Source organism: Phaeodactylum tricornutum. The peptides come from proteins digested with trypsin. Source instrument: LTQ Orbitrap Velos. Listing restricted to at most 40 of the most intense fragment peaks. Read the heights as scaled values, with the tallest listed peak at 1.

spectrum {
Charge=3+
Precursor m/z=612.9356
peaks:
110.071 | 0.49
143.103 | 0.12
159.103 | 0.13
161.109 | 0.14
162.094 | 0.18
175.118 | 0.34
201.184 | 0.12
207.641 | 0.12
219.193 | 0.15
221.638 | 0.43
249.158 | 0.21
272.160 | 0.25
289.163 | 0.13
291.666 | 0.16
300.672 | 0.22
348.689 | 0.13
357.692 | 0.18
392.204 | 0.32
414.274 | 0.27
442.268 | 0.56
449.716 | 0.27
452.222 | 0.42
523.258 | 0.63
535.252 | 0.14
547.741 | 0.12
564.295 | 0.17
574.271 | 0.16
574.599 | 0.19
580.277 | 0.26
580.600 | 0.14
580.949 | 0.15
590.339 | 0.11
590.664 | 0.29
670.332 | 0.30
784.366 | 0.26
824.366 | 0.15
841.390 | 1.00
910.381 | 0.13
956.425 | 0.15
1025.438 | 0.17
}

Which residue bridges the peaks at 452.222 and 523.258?
The step is 71.036; alanine (A) has residue mass 71.037 and matches it.

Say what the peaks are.
175.118 [y1+], 289.163 [y2+], 452.222 [y3+], 523.258 [y4+], 670.332 [y5+], 956.425 [y8+], 442.268 [b1+], 221.638 [b1++], 272.160 [b2++], 300.672 [b3++], 357.692 [b4++], 824.366 [y7-H2O+], 1025.438 [y9-H3PO4+], 291.666 [b3-H2O++], 348.689 [b4-H2O++], 392.204 [b5-H3PO4++], 535.252 [b8-H3PO4++], 414.274 [a1+], 580.277 [parent-H3PO4+++], 110.071 [imm H]

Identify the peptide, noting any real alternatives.
[+304.2054]-HTGNS[+79.9663]NGDFAYNR, secure

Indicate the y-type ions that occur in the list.
y1, y2, y3, y4, y5 and y8.